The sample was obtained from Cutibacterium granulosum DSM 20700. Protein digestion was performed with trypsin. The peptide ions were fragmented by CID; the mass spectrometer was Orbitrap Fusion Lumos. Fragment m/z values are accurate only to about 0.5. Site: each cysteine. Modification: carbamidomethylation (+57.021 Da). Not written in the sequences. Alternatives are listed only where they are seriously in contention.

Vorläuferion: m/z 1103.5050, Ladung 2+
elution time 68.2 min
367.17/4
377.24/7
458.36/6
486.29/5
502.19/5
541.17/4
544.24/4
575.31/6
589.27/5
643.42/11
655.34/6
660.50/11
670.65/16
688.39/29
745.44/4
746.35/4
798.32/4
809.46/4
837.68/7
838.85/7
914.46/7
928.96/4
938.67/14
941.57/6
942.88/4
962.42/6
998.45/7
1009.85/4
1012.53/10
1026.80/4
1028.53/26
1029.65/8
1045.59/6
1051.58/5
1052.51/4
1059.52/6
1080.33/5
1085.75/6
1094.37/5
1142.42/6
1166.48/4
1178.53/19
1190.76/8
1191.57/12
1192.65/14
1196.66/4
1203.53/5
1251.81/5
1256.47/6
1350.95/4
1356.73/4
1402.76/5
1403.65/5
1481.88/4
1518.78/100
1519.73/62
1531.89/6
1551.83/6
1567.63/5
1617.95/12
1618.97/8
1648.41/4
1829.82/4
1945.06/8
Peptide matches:
1. WSSDIVPETYPYLYDN(deam)SR - good
Modifications: deamidation on N16
Monoisotopic mass: 2204.9902 Da
Precursor mass error: +2.4 ppm
Explained intensity: 57%
Backbone bonds with an ion: 7 of 17
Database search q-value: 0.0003
Order not fixed by the main ion series: W1-I5, P7-T9, P11-L13, Y14-D15, S17-R18
Identified fragments: 377.24 y3 | 655.34 y5 | 1028.53 y8 | 1191.57 y9 | 1518.78 y12 | 1617.95 y13 | 809.46 y13^2+ | 589.27 b5 | 688.39 b6 | 1178.53 b10 | 1551.83 b13 | 1829.82 b15 | 1945.06 b16 | 1403.65 y11-18 | 458.36 b4-18 | 998.45 b9-17 | 660.50 a6 | 1029.65 y8 isotope | 1519.73 y12 isotope | 1618.97 y13 isotope